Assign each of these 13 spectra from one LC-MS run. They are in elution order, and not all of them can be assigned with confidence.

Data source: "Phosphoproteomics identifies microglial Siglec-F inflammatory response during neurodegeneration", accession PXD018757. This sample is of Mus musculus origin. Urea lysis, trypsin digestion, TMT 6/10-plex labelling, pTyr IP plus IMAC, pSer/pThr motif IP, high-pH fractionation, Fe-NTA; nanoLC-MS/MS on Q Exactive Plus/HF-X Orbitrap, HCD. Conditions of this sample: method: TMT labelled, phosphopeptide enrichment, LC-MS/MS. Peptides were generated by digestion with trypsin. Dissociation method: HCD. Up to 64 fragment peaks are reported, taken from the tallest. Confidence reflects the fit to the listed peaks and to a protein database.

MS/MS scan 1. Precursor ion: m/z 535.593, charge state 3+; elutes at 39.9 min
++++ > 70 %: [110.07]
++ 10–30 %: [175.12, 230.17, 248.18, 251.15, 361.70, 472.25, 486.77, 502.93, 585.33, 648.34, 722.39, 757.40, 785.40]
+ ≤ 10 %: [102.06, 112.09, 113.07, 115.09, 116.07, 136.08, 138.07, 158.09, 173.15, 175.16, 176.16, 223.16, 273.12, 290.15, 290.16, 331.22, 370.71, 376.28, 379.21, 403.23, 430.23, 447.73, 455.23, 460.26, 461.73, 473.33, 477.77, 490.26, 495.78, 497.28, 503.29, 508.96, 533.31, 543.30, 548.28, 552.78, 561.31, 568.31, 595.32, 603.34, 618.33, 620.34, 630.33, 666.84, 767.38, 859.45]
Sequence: [TMT6plex]-TETSHHLS[Phospho]LDR
Match probability: 99%
Modifications: a TMT 6/10/11-plex tag on the N-terminus and phosphorylation on S8
Elemental formula: C61[13C]4H107N19[15N]O25P
Monoisotopic mass: 1603.7558 Da
Explained intensity: 78%
Protein match: Arf-GAP with SH3 domain, ANK repeat and PH domain-containing protein 1 (Asap1, Q9QWY8)
Residues: 921-931
Order not shown by the fragments: L7-S8
Peaks accounted for: imm E 102.06, imm H 110.07, imm R-NH3 112.09, y1-NH3 158.09, y1 175.12, int. HL-CO 223.16, tag ion 230.17, int. HL 251.15, y2-NH3 273.12, y2 290.15, b1 331.22, y6-H3PO4^2 361.70, y3 403.23, y7-H3PO4^2 430.23, b2 460.26, b6^2 461.73, y4-H3PO4 472.25, p-H3PO4^3 502.93, a3 533.31, b3-H2O 543.30, b8-H3PO4^2 552.78, b3 561.31, y5-H3PO4 585.33, a4 620.34, b4-H2O 630.33, b4 648.34, b10-H3PO4^2 666.84, y6-H3PO4 722.39, a5 757.40, b5-H2O 767.38, b5 785.40, y7-H3PO4 859.45

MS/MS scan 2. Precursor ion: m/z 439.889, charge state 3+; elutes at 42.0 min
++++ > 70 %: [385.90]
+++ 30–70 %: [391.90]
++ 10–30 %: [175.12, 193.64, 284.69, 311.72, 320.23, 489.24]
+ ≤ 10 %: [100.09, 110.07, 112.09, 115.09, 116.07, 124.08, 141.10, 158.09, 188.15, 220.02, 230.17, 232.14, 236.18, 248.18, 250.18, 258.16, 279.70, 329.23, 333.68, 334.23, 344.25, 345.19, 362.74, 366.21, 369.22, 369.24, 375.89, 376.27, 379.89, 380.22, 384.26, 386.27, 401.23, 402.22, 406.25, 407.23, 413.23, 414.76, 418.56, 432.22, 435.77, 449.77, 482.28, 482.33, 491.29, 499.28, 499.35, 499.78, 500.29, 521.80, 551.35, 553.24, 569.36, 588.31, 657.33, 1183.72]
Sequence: [TMT6plex]-RLS[Phospho]VGSSM[Oxidation]R
Match probability: 99%
Modifications: a TMT 6/10/11-plex tag on the N-terminus, phosphorylation on S3 and oxidation on M8
Elemental formula: C47[13C]4H94N16[15N]O19PS
Monoisotopic mass: 1316.6475 Da
Explained intensity: 32%
Protein match: Large neutral amino acids transporter small subunit 4 (Slc43a2, Q8CGA3)
Residues: 272-280
Order not shown by the fragments: G5-M8
Peaks accounted for: imm R-NH3 112.09, y1-NH3 158.09, y1 175.12, b1^2 193.64, tag ion 230.17, b2^2 250.18, y2-CH4SO 258.16, b3-H3PO4^2 284.69, b3^2 333.68, b4-H3PO4^2 334.23, y3-CH4SO 345.19, b5-H3PO4^2 362.74, b1 386.27, b6-H3PO4^2 406.25, p-H3PO4^3 407.23, p-CH4SO^3 418.56, y4-CH4SO 432.22, b7-H3PO4^2 449.77, b2-NH3 482.33, y5-CH4SO 489.24, b2 499.35, y5 553.24, y6-CH4SO 588.31

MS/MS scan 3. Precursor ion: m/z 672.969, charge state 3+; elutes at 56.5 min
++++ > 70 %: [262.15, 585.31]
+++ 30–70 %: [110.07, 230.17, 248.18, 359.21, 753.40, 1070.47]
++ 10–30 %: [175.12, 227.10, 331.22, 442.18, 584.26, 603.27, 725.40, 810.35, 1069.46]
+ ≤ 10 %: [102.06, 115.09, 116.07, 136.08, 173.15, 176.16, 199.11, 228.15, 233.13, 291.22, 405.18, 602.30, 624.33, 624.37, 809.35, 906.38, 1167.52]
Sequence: [TMT6plex]-EPEPAPPYHS[Phospho]PEDSR
Match probability: 99%
Modifications: a TMT 6/10/11-plex tag on the N-terminus and phosphorylation on S10
Elemental formula: C82[13C]4H127N21[15N]O32P
Monoisotopic mass: 2015.8829 Da
Explained intensity: 72%
Protein match: Potassium voltage-gated channel subfamily KQT member 2 (Kcnq2, Q9Z351)
Residues: 672-686
Order not shown by the fragments: P2-E3, P4-A5, P6-S10, P11-D13
Peaks accounted for: imm E 102.06, imm H 110.07, imm Y 136.08, y1 175.12, int. PE-CO 199.11, int. PE 227.10, tag ion 230.17, y2 262.15, a1 331.22, b1 359.21, y7-H3PO4^2 405.18, b3 585.31, y5 603.27, a5 725.40, b5 753.40, y7-H3PO4 809.35, y9-H3PO4 1069.46

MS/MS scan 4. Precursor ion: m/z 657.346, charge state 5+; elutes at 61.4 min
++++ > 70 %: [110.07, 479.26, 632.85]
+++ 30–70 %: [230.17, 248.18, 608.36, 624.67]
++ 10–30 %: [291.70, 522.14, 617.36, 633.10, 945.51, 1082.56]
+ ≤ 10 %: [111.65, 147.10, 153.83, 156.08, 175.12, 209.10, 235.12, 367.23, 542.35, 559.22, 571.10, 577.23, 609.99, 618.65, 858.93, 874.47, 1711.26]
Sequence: [TMT6plex]-LRT[Phospho]PPPPLPHAHTPNQHHAASINSLNR
Match probability: 60%
Peaks accounted for: imm H 110.07, y1 175.12, tag ion 230.17, b3-H3PO4^2 291.70, b8-H3PO4^2 542.35, b5 874.47, y9 945.51, y10 1082.56

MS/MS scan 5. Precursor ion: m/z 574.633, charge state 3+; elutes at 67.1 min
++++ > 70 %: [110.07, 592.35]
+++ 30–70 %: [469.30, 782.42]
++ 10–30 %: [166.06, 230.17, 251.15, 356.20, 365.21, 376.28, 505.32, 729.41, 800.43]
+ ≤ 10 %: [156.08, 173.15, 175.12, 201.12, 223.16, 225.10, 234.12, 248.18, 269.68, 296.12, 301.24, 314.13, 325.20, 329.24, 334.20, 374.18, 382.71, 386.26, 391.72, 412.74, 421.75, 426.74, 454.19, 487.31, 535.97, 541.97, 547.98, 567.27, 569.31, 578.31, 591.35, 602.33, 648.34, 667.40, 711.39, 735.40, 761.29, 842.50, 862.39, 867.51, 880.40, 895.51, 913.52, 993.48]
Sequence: [TMT6plex]-VGT[Phospho]PTDIHSEK[TMT6plex]
Match probability: 99%
Modifications: a TMT 6/10/11-plex tag on the N-terminus, phosphorylation on T3 and a TMT 6/10/11-plex tag on K11
Elemental formula: C66[13C]8H123N16[15N]2O26P
Monoisotopic mass: 1720.8803 Da
Explained intensity: 84%
Protein match: Ankyrin-2 (Ank2, Q8C8R3)
Residues: 2230-2240
Order not shown by the fragments: P4-D6
Peaks accounted for: imm H 110.07, int. IH-CO 223.16, int. HS 225.10, tag ion 230.17, int. IH 251.15, int. PTD-H2O 296.12, a1 301.24, int. PTD 314.13, b1 329.24, y4-H2O^2 356.20, y4^2 365.21, y1 376.28, b2 386.26, y5-H2O^2 412.74, y5^2 421.75, b3-H3PO4 469.30, y2-H2O 487.31, y2 505.32, p-H3PO4^3 541.97, b3 567.27, y8-H2O^2 569.31, y8^2 578.31, y3 592.35, y10-H3PO4^2 648.34, b5-H3PO4 667.40, y4-H2O 711.39, y4 729.41, b6-H3PO4 782.42, y5 842.50, b6-H2O 862.39, b6 880.40, b7-H3PO4 895.51, b7 993.48

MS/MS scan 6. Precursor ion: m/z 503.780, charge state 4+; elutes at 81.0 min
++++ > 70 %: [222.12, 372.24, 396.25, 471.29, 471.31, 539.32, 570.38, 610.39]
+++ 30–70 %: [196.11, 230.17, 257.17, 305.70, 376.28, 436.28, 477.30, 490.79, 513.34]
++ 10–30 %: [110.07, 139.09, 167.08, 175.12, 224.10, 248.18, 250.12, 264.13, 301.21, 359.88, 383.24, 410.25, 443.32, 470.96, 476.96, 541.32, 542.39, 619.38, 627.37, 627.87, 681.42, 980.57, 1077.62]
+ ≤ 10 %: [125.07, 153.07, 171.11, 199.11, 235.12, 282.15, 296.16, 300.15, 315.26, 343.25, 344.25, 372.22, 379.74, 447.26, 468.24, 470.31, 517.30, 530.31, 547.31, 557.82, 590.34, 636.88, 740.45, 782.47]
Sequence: [TMT6plex]-AAVVTS[Phospho]PPPTTAPHK[TMT6plex]
Match probability: 85%
Alternatives: [TMT6plex]-AAVVT[Phospho]SPPPTTAPHK[TMT6plex] (10%)
The site of the modification is ambiguous.
Modifications: a TMT 6/10/11-plex tag on the N-terminus, phosphorylation on S6 and a TMT 6/10/11-plex tag on K15
Elemental formula: C82[13C]8H149N20[15N]2O27P
Monoisotopic mass: 2011.0909 Da
Explained intensity: 54%
Protein match: Alpha-adducin (Add1, Q9QYC0)
Residues: 7-21
Order not shown by the fragments: T5-P7, P9-T10
Peaks accounted for, taking the likeliest candidate: imm H 110.07, int. AV 171.11, int. PT 199.11, tag ion 230.17, int. PH 235.12, y2^2 257.17, int. PTT-H2O 282.15, int. PPT 296.16, int. PTT 300.15, b1 301.21, y3^2 305.70, a2 344.25, y8^3 359.88, b2 372.24, y1 376.28, a3 443.32, int. PPTTA 468.24, b3 471.31, y7^2 490.79, y2 513.34, y8-H2O^2 530.31, y8^2 539.32, a4 542.39, b4 570.38, y3 610.39, y4 681.42, b6-H3PO4 740.45, y5 782.47, y7 980.57, y8 1077.62

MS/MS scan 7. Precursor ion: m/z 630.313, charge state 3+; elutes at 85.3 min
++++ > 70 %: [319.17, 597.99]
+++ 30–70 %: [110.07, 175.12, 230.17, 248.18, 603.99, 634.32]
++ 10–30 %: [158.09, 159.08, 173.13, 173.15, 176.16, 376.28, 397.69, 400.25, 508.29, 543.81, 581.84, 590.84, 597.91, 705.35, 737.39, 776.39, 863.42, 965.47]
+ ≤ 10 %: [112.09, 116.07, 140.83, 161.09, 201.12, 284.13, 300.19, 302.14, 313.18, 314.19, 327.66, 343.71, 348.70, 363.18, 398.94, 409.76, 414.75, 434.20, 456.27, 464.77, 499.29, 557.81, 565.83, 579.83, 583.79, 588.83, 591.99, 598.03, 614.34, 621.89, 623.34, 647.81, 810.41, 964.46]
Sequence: [TMT6plex]-S[Phospho]RTASLTSAASIDGSR
Match probability: 45%
Alternatives: [TMT6plex]-SRT[Phospho]ASLTSAASIDGSR (40%)
The site of the modification is ambiguous.
Protein match: Protein NDRG2 (Ndrg2, Q9QYG0)
Residues: 328-343
Peaks accounted for, taking the likeliest candidate: imm R-NH3 112.09, y1-NH3 158.09, y1 175.12, tag ion 230.17, y3-NH3 302.14, b4-H3PO4^2 314.19, y3 319.17, b3^2 327.66, b4^2 363.18, b5-H2O^2 397.69, y4 434.20, b7-H3PO4^2 464.77, b8-H3PO4^2 508.29, b9-H3PO4^2 543.81, b9-H2O^2 583.79, y6 634.32, y7 705.35, y8 776.39, y9 863.42, y10 964.46

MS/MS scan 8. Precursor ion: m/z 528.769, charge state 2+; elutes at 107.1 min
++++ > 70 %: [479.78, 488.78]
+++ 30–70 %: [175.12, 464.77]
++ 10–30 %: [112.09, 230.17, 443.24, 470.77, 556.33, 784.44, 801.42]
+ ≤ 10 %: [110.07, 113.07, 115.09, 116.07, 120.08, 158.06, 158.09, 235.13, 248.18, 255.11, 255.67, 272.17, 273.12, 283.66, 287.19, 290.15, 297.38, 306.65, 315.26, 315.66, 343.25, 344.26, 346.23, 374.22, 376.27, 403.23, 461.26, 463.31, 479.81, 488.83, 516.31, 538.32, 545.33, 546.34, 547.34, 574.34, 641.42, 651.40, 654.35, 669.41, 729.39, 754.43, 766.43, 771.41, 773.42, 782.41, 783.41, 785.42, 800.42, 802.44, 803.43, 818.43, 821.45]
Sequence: [TMT6plex]-GSS[Phospho]LLDR
Match probability: 85%
Alternatives: [TMT6plex]-GSS[Phospho]ILDR (10%)
These differ only by I and L, which have the same mass.
Modifications: a TMT 6/10/11-plex tag on the N-terminus and phosphorylation on S3
Elemental formula: C38[13C]4H75N11[15N]O17P
Monoisotopic mass: 1055.5215 Da
Explained intensity: 47%
Order not shown by the fragments: none
Peaks accounted for, taking the likeliest candidate: imm R-NH3 112.09, y1-NH3 158.09, y1 175.12, tag ion 230.17, y2-NH3 273.12, b1 287.19, y2 290.15, a2 346.23, b2 374.22, y3 403.23, b3-H3PO4 443.24, p-H3PO4^2 479.78, y4 516.31, b4-H3PO4 556.33, b5-H3PO4 669.41, b6-H3PO4 784.44

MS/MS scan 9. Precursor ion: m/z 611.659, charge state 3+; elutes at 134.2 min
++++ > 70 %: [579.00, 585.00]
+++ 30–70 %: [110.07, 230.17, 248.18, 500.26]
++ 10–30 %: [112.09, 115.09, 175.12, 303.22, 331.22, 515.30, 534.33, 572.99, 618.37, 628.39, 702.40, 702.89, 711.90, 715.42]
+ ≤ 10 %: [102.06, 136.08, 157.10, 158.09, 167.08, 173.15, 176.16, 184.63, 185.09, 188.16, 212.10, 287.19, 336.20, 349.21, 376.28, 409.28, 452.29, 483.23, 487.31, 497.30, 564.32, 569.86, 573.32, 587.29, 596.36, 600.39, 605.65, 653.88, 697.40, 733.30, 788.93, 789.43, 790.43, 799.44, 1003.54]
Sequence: [TMT6plex]-TPSISPVRVS[Phospho]PNNR
Match probability: 90%
Alternatives: [TMT6plex]-TPSIS[Phospho]PVRVSPNNR (5%)
The site of the modification is ambiguous.
Modifications: a TMT 6/10/11-plex tag on the N-terminus and phosphorylation on S10
Elemental formula: C72[13C]4H131N23[15N]O26P
Monoisotopic mass: 1831.9509 Da
Explained intensity: 57%
Protein match: Catenin delta-2 (Ctnnd2, O35927)
Residues: 1078-1091
Order not shown by the fragments: P2-S3, P6-R8, V9-S10, P11-N13
Peaks accounted for, taking the likeliest candidate: imm R-NH3 112.09, int. PS-CO 157.10, y1-NH3 158.09, int. PS-H2O 167.08, y1 175.12, int. PS 185.09, int. PN 212.10, tag ion 230.17, a1 303.22, b1 331.22, y4-NH3 483.23, a3 487.31, b3-H2O 497.30, y4 500.26, b3 515.30, b8^2 534.33, p-H3PO4^3 579.00, a4 600.39, p-H2O^3 605.65, b10-H3PO4^2 618.37, b4 628.39, b5-H2O 697.40, y13-H3PO4^2 702.89, b5 715.42

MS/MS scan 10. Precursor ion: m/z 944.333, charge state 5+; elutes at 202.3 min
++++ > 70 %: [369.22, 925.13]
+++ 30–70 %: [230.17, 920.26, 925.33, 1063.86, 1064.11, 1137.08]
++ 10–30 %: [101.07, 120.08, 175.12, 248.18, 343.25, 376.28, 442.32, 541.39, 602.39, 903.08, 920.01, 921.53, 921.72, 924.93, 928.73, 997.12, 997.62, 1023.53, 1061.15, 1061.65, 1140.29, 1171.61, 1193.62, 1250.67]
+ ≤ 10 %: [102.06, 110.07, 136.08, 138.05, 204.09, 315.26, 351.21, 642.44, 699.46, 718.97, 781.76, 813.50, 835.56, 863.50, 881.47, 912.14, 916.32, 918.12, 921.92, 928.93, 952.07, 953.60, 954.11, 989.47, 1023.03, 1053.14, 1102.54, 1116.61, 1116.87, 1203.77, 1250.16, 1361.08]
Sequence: [TMT6plex]-IVVTGNNEDISFSRPADLDLIQSTPFK[TMT6plex]PLALK[TMT6plex]T[Phospho]PPR
Match probability: 90%
Modifications: a TMT 6/10/11-plex tag on the N-terminus, a TMT 6/10/11-plex tag on K27, a TMT 6/10/11-plex tag on K32 and phosphorylation on T33
Elemental formula: C202[13C]12H350N50[15N]3O63P
Monoisotopic mass: 4716.5864 Da
Explained intensity: 51%
Protein match: Mitochondrial fission factor (Mff, Q6PCP5)
Residues: 57-92
Order not shown by the fragments: N7-D9, I10-R14, P15-D17, L18-D19, Q22-T24, P25-T33
Peaks accounted for: imm Q 101.07, imm E 102.06, imm F 120.08, y1 175.12, tag ion 230.17, a1 315.26, b1 343.25, y3-H2O 351.21, y3 369.22, b2 442.32, b3 541.39, y9-H3PO4^2 602.39, b4 642.44, b5 699.46, b6 813.50, b14^2 881.47, y12-H3PO4^2 903.08, y12^2 952.07, y13-H3PO4^2 953.60, y13-H3PO4^2 13C 954.11, y14-H3PO4^2 997.12, y14-H3PO4^2 13C 997.62, b17^2 1023.03, b17^2 13C 1023.53, y15-H3PO4^2 1061.15, y15-H3PO4^2 13C 1061.65, b19^2 1137.08, b9 1171.61, b20^2 1193.62, y9-H3PO4 1203.77, b21^2 1250.16, b21^2 13C 1250.67

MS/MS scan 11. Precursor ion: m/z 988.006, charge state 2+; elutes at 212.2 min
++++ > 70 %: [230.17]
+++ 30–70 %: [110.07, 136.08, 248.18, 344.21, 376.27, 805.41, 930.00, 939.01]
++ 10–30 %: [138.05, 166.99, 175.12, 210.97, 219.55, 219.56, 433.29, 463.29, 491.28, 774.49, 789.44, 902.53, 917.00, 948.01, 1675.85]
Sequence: [TMT6plex]-NFLNALTS[Phospho]PIEYQR
Match probability: 85%
Alternatives: [TMT6plex]-NFLNALT[Phospho]SPIEYQR (5%)
The site of the modification is ambiguous.
Modifications: a TMT 6/10/11-plex tag on the N-terminus and phosphorylation on S8
Elemental formula: C83[13C]4H137N21[15N]O28P
Monoisotopic mass: 1973.9815 Da
Explained intensity: 49%
Protein match: Triple functional domain protein (Trio, Q0KL02)
Residues: 2275-2288
Order not shown by the fragments: L3-A5, T7-S8, P9-Q13
Peaks accounted for, taking the likeliest candidate: imm Y 136.08, y1 175.12, tag ion 230.17, b1 344.21, a2 463.29, b2 491.28, b5 789.44, y6 805.41, b6 902.53, p-H3PO4^2 939.01

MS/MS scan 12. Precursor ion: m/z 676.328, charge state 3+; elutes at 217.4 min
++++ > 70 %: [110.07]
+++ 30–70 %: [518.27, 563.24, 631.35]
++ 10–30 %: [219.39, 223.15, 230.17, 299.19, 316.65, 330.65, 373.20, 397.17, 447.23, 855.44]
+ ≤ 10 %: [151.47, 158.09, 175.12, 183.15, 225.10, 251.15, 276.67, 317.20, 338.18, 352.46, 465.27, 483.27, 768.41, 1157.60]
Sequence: [TMT6plex]-S[Phospho]PS[Phospho]PISTLSHLAGSAGR
Match probability: 65%
Alternatives: [TMT6plex]-S[Phospho]PSPIS[Phospho]TLSHLAGSAGR (15%); [TMT6plex]-S[Phospho]PSPIST[Phospho]LSHLAGSAGR (10%)
The site of the modification is ambiguous.
Protein match: Metabotropic glutamate receptor 5 (Grm5, Q3UVX5)
Residues: 1014-1030
Peaks accounted for, taking the likeliest candidate: imm H 110.07, y1-NH3 158.09, y1 175.12, int. HL-CO 223.15, int. SH 225.10, tag ion 230.17, int. HL 251.15, int. LSH 338.18, b1 397.17, y5 447.23, y6 518.27, b3-H3PO4 563.24, y7 631.35, y8 768.41, y9 855.44

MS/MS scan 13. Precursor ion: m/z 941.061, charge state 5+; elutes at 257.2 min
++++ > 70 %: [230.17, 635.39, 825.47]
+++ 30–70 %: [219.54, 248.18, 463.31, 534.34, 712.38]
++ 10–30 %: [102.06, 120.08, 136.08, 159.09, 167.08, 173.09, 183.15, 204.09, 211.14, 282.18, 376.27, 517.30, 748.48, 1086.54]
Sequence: [TMT6plex]-DQPAALPLAEETANLPPS[Phospho]PPPS[Phospho]PASEQTATVEEDLLTASK[TMT6plex]
Match probability: 25%
Alternatives: [TMT6plex]-DQPAALPLAEETANLPPS[Phospho]PPPSPAS[Phospho]EQTATVEEDLLTASK[TMT6plex] (5%); [TMT6plex]-DQPAALPLAEETANLPPSPPPS[Phospho]PAS[Phospho]EQTATVEEDLLTASK[TMT6plex] (5%)
The site of the modification is ambiguous.
Peaks accounted for, taking the likeliest candidate: imm E 102.06, int. TA 173.09, int. LP-CO 183.15, int. LP 211.14, tag ion 230.17, int. ALP 282.18, y1 376.27, y2 463.31, y3 534.34, y4 635.39, b5 712.38, y5 748.48, b6 825.47